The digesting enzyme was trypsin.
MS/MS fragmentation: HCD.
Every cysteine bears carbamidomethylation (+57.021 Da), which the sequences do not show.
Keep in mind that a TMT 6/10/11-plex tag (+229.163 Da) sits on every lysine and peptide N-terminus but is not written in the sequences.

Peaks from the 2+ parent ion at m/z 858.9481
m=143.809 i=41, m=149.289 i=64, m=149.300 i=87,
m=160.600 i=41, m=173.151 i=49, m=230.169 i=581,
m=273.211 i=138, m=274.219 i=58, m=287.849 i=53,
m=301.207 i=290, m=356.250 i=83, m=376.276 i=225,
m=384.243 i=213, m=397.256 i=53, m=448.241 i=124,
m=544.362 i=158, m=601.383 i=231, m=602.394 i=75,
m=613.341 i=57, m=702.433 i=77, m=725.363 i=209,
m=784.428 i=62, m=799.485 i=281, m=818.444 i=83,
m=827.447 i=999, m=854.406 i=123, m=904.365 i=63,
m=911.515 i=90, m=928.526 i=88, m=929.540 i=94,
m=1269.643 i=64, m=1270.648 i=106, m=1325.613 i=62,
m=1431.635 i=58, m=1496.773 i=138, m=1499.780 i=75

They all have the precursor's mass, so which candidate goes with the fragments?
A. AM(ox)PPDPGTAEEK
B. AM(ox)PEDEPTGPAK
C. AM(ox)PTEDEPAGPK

The answer is B, AM(ox)PEDEPTGPAK.

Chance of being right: 99%
Labelled peaks:
y1: 376.276
y3: 544.362
y4: 601.383
y5: 702.433
y6: 799.485
y7: 928.526
y10: 1269.643
b1: 301.207
b2: 448.241
b2-CH4SO: 384.243
b5-CH4SO: 725.363
b6-CH4SO: 854.406
a1: 273.211
tag ion: 230.169